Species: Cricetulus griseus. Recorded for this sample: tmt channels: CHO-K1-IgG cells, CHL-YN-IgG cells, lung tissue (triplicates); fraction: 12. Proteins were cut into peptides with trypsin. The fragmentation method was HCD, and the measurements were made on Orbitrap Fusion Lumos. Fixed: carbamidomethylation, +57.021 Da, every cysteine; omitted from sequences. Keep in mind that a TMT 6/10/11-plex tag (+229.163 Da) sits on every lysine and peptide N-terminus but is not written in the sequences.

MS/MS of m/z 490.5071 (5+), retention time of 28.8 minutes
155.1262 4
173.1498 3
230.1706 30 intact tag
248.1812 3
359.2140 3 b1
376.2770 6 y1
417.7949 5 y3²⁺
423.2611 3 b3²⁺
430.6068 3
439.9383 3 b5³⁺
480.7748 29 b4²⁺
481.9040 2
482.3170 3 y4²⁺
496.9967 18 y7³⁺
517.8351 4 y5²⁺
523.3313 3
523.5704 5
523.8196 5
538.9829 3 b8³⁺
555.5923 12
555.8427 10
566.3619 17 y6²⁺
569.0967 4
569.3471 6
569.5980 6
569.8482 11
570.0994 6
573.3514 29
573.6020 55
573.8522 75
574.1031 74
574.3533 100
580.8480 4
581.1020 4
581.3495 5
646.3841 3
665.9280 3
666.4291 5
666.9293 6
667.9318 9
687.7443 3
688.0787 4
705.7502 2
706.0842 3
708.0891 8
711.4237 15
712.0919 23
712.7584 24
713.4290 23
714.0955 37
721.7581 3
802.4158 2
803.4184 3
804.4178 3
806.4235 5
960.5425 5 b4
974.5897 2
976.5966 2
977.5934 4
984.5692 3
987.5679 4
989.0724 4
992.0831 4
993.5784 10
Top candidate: EKEDKPAETKK
Probability: 90%
Calculated monoisotopic mass: 2447.4974 Da
Matched intensity: 17%
Cleavages seen: 8 of 10
Taxon: Cricetulus griseus